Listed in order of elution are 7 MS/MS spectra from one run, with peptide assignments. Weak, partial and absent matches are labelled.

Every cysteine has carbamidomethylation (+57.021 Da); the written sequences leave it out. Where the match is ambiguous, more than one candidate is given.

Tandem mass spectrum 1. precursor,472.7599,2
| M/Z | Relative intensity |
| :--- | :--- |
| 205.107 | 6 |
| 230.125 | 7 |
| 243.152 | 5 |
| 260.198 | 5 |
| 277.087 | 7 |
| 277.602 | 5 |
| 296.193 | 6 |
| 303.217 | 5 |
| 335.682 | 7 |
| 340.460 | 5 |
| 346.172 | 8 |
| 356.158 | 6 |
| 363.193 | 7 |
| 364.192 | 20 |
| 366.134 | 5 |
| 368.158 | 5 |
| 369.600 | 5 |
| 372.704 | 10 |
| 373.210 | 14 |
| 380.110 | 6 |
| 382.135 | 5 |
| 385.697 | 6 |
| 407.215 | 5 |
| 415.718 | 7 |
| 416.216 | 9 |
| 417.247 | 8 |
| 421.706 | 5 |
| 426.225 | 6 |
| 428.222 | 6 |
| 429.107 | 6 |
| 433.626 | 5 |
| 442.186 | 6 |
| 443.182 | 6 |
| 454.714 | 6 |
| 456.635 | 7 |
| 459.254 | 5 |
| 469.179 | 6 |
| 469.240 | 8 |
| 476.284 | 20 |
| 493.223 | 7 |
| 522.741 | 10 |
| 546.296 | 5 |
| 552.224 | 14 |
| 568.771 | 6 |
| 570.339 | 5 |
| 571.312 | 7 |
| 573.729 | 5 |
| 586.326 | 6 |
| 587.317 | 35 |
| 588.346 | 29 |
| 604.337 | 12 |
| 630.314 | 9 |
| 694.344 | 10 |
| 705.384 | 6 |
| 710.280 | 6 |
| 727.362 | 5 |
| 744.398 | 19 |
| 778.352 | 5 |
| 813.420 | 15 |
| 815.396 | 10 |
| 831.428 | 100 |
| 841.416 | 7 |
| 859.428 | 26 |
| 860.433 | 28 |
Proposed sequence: LSGT(-h2o)QISTR
Assignment confidence: 65%
Also possible: LS(-h2o)GTQISTR 10%
Matched peaks (top candidate): 831.428 -> y8, 587.317 -> y5-NH3, 476.284 -> y4, 364.192 -> y7-NH3++, 744.398 -> y7, 813.420 -> y8-H2O, 604.337 -> y5, 372.704 -> y7++, 416.216 -> y8++, 469.240 -> b5, 346.172 -> y3-NH3, 363.193 -> y3, 335.682 -> y6-NH3++, 586.326 -> y5-H2O, 727.362 -> y7-NH3, 407.215 -> y8-H2O++, 459.254 -> y4-NH3

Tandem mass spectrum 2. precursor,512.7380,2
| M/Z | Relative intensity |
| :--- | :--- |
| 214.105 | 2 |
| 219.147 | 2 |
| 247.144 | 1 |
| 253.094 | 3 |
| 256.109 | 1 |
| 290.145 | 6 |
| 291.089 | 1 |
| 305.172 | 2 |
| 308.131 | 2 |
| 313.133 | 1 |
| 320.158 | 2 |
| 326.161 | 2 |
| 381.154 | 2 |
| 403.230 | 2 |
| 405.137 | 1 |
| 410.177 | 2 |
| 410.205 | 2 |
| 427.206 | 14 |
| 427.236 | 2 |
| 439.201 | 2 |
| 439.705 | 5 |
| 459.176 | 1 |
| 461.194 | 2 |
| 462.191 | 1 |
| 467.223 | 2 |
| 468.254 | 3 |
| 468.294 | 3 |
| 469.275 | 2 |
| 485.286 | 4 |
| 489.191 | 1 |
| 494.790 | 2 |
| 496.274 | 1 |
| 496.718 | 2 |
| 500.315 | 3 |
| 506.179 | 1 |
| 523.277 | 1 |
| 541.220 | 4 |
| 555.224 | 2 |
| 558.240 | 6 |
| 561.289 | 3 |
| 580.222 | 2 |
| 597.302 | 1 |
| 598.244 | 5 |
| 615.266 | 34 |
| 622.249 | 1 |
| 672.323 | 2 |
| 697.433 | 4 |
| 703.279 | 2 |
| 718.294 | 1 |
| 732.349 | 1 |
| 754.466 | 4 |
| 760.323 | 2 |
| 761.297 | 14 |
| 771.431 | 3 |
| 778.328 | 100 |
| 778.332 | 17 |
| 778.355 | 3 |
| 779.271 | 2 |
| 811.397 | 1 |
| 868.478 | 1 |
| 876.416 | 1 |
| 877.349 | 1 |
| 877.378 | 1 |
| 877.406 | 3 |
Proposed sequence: FVYGMHDR
Assignment confidence: 99%
Also possible: none in contention
Formula: C46H65N13O12S | Explained intensity: 40% | Specificity: one end was not made by the enzyme | Order not fixed by the main ion series: D7-R8
Matched peaks: 615.266 -> y5, 778.332 -> y6, 761.297 -> y6-NH3, 427.206 -> y3, 558.240 -> y4, 290.145 -> y2, 598.244 -> y5-NH3, 541.220 -> y4-NH3, 877.406 -> y7, 410.177 -> y3-NH3, 219.147 -> a2, 381.154 -> y6-NH3++, 320.158 -> internal VYG, 308.131 -> y5++, 760.323 -> y6-H2O, 467.223 -> b4, 410.205 -> b3, 439.201 -> y7++, 247.144 -> b2, 489.191 -> internal YGMH

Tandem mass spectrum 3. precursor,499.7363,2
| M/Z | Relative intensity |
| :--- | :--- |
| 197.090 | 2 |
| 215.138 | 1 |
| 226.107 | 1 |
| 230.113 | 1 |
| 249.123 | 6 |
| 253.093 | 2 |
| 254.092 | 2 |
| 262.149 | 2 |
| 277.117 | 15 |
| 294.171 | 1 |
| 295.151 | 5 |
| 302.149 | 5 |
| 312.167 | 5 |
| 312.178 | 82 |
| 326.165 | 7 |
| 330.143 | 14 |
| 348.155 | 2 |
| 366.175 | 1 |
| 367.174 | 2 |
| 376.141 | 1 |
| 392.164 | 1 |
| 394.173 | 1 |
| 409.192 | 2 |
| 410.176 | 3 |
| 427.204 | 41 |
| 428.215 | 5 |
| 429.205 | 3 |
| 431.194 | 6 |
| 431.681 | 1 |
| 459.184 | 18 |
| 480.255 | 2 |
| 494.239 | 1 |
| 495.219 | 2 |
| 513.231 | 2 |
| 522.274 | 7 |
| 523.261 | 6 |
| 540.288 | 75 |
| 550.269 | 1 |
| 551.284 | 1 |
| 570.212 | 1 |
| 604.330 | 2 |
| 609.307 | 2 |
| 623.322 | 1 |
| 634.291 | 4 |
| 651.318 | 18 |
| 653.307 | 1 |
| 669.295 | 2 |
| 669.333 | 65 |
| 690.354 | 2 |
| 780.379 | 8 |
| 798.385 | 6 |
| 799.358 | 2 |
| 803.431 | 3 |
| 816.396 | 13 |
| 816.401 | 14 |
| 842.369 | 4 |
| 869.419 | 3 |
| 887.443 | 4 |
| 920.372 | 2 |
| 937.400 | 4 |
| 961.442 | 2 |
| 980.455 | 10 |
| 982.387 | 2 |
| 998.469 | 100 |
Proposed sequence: (pyro)-EAFELDHR
Assignment confidence: 85%
Also possible: none in contention
Formula: C44H63N13O14 | Explained intensity: 84% | Order not fixed by the main ion series: H7-R8
Matched peaks: 998.469 -> precursor, 312.178 -> y2, 540.288 -> y4, 669.333 -> y5, 427.204 -> y3, 459.184 -> b4, 651.318 -> y5-H2O, 277.117 -> internal FE, 330.143 -> b3, 816.401 -> y6, 326.165 -> y5-H2O++, 522.274 -> y4-H2O, 798.385 -> y6-H2O, 249.123 -> internal FE-CO, 431.194 -> a4, 523.261 -> y4-NH3, 295.151 -> y2-NH3, 302.149 -> a3, 887.443 -> y7, 869.419 -> y7-H2O, 410.176 -> y3-NH3, 409.192 -> y3-H2O, 253.093 -> internal DH, 495.219 -> internal ELDH, 348.155 -> internal AFE, 669.295 -> b6-H2O, 366.175 -> internal LDH

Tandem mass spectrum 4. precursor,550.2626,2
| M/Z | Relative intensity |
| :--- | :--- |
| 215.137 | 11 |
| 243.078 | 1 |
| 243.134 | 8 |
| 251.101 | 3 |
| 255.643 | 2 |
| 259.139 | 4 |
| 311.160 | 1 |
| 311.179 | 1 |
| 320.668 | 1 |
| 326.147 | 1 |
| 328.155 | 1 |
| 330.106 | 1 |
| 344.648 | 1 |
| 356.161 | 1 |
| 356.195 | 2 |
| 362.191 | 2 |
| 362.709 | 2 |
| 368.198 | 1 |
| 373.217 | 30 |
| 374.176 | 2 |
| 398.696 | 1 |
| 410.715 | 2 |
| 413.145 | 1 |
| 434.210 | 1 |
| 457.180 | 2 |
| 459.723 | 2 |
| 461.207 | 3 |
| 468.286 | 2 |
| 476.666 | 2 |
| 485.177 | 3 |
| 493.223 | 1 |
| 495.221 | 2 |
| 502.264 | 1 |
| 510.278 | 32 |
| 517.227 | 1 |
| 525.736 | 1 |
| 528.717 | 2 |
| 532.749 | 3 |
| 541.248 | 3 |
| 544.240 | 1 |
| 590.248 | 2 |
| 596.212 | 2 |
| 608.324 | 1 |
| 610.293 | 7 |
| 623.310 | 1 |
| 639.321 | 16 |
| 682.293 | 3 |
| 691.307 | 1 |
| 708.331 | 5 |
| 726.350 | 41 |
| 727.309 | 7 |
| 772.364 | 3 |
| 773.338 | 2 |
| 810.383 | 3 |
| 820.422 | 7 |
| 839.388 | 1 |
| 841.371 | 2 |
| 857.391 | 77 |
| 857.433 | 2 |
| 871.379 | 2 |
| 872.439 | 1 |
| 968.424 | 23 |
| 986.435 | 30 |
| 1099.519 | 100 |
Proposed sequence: LEMSEHPTR
Assignment confidence: 99%
Also possible: none in contention
Formula: C45H74N14O16S | Explained intensity: 81% | Specificity: one end was not made by the enzyme | Order not fixed by the main ion series: P7-R9
Matched peaks: 1099.519 -> precursor, 857.391 -> y7, 726.350 -> y6, 510.278 -> y4, 986.435 -> y8, 373.217 -> y3, 968.424 -> y8-H2O, 639.321 -> y5, 215.137 -> a2, 243.134 -> b2, 727.309 -> b6, 259.139 -> y2-NH3, 461.207 -> b4, 356.195 -> y3-NH3, 374.176 -> b3, 255.643 -> y4++, 590.248 -> b5, 839.388 -> y7-H2O, 311.160 -> y5-H2O++, 356.161 -> b3-H2O

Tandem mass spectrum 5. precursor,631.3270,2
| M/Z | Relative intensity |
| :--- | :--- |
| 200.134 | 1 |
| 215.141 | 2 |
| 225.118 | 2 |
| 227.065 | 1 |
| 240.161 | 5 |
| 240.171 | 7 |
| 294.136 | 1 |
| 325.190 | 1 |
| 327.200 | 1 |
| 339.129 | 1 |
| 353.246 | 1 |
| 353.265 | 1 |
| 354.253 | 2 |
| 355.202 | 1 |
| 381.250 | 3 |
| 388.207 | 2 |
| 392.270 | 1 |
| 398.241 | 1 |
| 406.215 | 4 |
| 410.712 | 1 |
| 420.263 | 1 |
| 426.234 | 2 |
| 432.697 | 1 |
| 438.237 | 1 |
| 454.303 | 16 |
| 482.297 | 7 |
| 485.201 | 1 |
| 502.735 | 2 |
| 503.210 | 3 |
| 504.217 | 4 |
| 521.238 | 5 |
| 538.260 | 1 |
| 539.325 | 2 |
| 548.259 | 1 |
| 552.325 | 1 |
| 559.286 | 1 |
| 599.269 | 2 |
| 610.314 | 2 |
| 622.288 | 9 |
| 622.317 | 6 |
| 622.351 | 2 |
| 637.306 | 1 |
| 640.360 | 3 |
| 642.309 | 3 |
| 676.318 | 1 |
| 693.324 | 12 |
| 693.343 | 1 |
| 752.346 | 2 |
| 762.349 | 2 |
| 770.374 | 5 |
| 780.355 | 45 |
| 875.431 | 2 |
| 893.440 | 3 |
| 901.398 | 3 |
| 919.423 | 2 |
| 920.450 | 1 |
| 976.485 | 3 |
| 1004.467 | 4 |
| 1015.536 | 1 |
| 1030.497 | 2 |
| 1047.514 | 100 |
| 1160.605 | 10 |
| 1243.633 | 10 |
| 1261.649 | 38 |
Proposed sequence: TLAT(-h2o)ISATDQMK
Assignment confidence: 90%
Also possible: none in contention
Formula: C53H92N14O19S | Explained intensity: 76% | Order not fixed by the main ion series: Q10-K12
Matched peaks: 1047.514 -> y10, 780.355 -> y7, 1261.649 -> precursor, 454.303 -> a5, 693.324 -> y6, 1160.605 -> y11, 622.288 -> y5, 482.297 -> b5, 622.317 -> precursor-H2O++, 521.238 -> y4, 406.215 -> y3, 504.217 -> y4-NH3, 893.440 -> y8, 640.360 -> b7, 976.485 -> y9, 381.250 -> internal LAT(-h2o)I, 762.349 -> y7-H2O, 215.141 -> b2, 875.431 -> y8-H2O, 1030.497 -> y10-NH3, 622.351 -> b7-H2O

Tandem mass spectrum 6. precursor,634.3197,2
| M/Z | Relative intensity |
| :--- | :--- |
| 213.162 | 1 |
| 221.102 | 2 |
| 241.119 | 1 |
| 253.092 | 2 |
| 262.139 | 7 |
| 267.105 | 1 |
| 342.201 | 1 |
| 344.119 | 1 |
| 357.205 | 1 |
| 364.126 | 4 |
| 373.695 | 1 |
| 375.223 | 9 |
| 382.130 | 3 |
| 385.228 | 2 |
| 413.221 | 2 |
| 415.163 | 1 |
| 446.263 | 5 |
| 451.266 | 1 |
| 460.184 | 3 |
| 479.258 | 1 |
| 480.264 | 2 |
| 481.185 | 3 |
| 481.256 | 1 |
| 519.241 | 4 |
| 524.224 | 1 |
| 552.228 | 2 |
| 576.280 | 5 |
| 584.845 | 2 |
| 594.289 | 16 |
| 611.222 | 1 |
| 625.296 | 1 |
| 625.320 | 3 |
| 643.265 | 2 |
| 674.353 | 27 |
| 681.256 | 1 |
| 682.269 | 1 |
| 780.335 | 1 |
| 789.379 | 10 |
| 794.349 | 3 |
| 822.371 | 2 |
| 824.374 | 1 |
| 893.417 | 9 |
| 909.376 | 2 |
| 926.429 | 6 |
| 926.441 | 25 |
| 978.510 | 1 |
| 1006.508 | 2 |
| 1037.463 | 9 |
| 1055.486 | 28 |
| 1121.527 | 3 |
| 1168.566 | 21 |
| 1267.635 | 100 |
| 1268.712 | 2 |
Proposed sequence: VLEHDPMALDK
Assignment confidence: 99%
Also possible: none in contention
Formula: C55H90N14O18S | Explained intensity: 86% | Specificity: one end was not made by the enzyme | Order not fixed by the main ion series: P6-M7
Matched peaks: 1267.635 -> precursor, 1055.486 -> y9, 674.353 -> y6, 926.441 -> y8, 1168.566 -> y10, 594.289 -> b5, 789.379 -> y7, 893.417 -> b8, 375.223 -> y3, 1037.463 -> y9-H2O, 262.139 -> y2, 446.263 -> y4, 576.280 -> b5-H2O, 519.241 -> y9-H2O++, 1121.527 -> b10, 481.185 -> internal HDPM, 625.320 -> precursor-H2O++, 413.221 -> internal PMAL, 822.371 -> b7, 253.092 -> internal HD, 1006.508 -> b9, 213.162 -> b2, 479.258 -> b4, 415.163 -> internal DPMA, 342.201 -> b3, 451.266 -> a4, 978.510 -> a9

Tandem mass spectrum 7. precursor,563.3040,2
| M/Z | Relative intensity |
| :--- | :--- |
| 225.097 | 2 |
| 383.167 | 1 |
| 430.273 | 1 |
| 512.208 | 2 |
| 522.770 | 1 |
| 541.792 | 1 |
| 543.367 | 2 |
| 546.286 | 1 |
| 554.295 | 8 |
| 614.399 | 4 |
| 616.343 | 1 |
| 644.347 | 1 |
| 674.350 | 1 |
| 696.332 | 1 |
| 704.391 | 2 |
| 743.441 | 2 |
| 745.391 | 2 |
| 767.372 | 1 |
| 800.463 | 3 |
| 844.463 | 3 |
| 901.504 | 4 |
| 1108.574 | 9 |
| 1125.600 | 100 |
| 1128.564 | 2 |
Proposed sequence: unidentified

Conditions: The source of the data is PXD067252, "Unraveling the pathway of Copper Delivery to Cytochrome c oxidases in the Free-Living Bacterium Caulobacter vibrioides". Derived from Caulobacter vibrioides NA1000. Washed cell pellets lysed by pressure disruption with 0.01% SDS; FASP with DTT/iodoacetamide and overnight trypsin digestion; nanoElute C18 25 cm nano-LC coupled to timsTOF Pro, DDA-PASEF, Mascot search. Enzymatic digestion was performed using trypsin. Instrument = timsTOF Pro.